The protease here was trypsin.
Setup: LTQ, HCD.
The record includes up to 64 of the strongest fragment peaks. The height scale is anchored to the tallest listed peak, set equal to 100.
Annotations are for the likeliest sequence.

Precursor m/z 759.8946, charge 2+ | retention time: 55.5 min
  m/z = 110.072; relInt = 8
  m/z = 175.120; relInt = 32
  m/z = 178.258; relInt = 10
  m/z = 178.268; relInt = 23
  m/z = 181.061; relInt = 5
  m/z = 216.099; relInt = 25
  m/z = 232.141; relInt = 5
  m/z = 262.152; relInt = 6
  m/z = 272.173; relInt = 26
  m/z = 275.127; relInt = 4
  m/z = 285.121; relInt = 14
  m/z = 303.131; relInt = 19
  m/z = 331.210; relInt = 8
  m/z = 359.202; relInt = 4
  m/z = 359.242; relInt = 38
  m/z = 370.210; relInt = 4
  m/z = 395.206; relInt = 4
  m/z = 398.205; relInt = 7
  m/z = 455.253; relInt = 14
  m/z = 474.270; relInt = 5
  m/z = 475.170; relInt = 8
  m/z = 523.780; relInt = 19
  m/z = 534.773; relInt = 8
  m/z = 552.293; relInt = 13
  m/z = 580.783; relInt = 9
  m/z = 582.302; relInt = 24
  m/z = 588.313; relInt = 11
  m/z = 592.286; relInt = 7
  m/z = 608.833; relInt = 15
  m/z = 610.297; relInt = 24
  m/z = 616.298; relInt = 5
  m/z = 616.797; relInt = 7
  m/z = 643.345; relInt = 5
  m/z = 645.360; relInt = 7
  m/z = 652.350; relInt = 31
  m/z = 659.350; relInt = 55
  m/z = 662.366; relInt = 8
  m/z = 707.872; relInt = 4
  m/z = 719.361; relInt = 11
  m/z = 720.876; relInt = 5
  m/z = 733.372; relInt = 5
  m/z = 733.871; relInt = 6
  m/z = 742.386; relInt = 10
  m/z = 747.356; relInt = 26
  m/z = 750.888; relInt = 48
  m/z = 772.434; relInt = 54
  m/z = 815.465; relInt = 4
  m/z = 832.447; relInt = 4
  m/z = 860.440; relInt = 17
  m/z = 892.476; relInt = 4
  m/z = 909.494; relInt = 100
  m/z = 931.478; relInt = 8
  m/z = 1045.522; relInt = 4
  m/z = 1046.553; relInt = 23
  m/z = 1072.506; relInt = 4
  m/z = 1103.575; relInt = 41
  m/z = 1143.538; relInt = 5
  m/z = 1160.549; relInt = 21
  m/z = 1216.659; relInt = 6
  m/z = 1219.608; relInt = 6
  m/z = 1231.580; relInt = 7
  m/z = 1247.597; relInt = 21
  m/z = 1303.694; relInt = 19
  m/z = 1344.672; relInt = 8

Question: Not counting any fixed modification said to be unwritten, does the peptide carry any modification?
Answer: No modifications to list.

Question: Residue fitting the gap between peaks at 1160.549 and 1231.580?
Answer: Gap: 71.031 | Match: alanine (A) | Residue mass: 71.037

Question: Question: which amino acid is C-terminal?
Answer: Residue: arginine (R).

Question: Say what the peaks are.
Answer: 110.072: immonium H, 175.120: y1, 216.099: b2, 275.127: internal HH, 285.121: b3-H2O, 303.131: b3, 359.242: y3, 395.206: internal SLGH, 398.205: b4-H2O, 455.253: y8(2+), 474.270: y4, 523.780: y9(2+), 552.293: y10(2+), 580.783: b11(2+), 582.302: a6, 588.313: y5, 592.286: b6-H2O, 608.833: y11(2+), 610.297: b6, 616.298: b12(2+), 616.797: b12(2+) 13C, 643.345: y12-H2O(2+), 652.350: y12(2+), 659.350: y6, 707.872: y13-NH3(2+), 719.361: a7, 747.356: b7, 750.888: parent-H2O(2+), 772.434: y7, 832.447: a8, 860.440: b8, 892.476: y8-NH3, 909.494: y8, 931.478: b9, 1045.522: b10, 1046.553: y9, 1103.575: y10, 1160.549: b11, 1216.659: y11, 1231.580: b12, 1303.694: y12, 1344.672: b13

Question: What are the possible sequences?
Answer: SQSLGHHIANDAIR (0.99)